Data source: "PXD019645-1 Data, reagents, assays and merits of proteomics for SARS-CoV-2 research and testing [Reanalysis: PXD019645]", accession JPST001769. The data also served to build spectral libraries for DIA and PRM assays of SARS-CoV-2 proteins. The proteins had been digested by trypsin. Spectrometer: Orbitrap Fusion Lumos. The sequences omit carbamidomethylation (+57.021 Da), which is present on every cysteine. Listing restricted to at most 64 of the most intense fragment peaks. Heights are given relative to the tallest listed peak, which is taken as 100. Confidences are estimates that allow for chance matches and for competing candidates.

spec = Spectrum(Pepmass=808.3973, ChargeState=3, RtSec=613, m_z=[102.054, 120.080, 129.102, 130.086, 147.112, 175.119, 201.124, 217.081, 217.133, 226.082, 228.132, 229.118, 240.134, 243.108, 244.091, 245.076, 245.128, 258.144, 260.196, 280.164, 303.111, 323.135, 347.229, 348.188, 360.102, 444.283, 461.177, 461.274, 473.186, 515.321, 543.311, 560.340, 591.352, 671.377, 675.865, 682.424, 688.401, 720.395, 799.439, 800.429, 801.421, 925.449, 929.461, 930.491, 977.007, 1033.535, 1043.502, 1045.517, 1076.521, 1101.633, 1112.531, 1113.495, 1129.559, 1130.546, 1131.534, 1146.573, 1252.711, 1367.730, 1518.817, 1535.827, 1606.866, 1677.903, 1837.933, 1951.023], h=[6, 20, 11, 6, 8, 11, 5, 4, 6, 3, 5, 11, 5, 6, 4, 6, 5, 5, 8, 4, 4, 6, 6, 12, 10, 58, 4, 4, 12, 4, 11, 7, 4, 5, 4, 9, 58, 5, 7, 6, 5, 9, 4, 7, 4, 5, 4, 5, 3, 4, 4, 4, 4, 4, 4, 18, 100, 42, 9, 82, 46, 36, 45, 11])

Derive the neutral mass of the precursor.
Neutral mass: 2422.170 Da; formula: (m/z − 1.00728) × 3.

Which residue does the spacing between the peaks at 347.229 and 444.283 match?
Here the gap is 97.054, a match for proline (P) with its residue mass of 97.053.

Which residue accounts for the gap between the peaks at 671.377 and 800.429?
A gap of 129.052 fits glutamate (E), residue mass 129.043.

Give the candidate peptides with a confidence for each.
KESVVQEENSFSENQPFPSLK [0.99]

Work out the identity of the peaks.
y6: 688.401
y4: 444.283
imm F: 120.080
y10: 1146.573
y1-H2O: 129.102
b5: 543.311
y1: 147.112
y2: 260.196
y8: 930.491
y7-NH3: 799.439
b7: 800.429
y3: 347.229
imm E: 102.054
y1-NH3: 130.086
b6: 671.377
b2-H2O: 240.134
b2: 258.144
b9: 1043.502
a5: 515.321
b10: 1130.546
b10-H2O: 1112.531
b8: 929.461
y5: 591.352
b10-NH3: 1113.495
y10-NH3: 1129.559

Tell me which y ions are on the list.
y1, y2, y3, y4, y5, y6, y8 and y10.

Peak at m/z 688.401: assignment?
That peak, m/z 688.401, is y6: the last 6 residues (PFPSLK), charge 1+.